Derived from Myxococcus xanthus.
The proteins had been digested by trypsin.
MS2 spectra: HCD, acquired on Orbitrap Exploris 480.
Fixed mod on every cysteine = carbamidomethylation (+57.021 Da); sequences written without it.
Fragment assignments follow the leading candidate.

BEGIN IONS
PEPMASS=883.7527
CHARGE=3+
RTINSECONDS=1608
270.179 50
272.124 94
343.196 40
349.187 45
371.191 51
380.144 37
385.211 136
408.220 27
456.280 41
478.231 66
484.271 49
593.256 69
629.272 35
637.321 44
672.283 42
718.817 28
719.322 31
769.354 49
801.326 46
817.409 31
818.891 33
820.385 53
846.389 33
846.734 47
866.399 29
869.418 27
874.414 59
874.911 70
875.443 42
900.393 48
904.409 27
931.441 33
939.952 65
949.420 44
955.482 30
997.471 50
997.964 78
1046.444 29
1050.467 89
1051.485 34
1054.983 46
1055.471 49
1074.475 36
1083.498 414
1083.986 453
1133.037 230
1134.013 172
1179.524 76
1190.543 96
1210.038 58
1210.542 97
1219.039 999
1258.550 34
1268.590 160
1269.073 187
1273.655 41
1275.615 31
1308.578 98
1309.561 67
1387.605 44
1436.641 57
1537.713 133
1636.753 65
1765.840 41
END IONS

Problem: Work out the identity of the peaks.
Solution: 349.187 = y3; 478.231 = y4; 593.256 = y5; 820.385 = y7; 949.420 = y8; 1050.467 = y9; 1179.524 = y10; 1308.578 = y11; 1436.641 = y12; 1537.713 = y13; 769.354 = y13++; 1636.753 = y14; 818.891 = y14++; 1765.840 = y15; 939.952 = y16++; 997.471 = y17++; 1054.983 = y18++; 1083.498 = y19++; 1133.037 = y20++; 1190.543 = y21++; 1219.039 = y22++; 1268.590 = y23++; 270.179 = b3; 385.211 = b4; 484.271 = b5; 874.414 = y15-H2O++; 874.911 = y15-NH3++; 931.441 = y16-NH3++; 1074.475 = y19-H2O++; 1210.038 = y22-H2O++; 1210.542 = y22-NH3++; 456.280 = a5; 272.124 = VGD internal; 371.191 = VGDV internal

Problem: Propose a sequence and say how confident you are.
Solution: IVGDVGDDIEVTKEETENIDEMAK, probability 0.99

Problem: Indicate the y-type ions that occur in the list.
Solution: y3, y4, y5, y7, y8, y9, y10, y11, y12, y13, y14, y15, y16, y17, y18, y19, y20, y21, y22 and y23.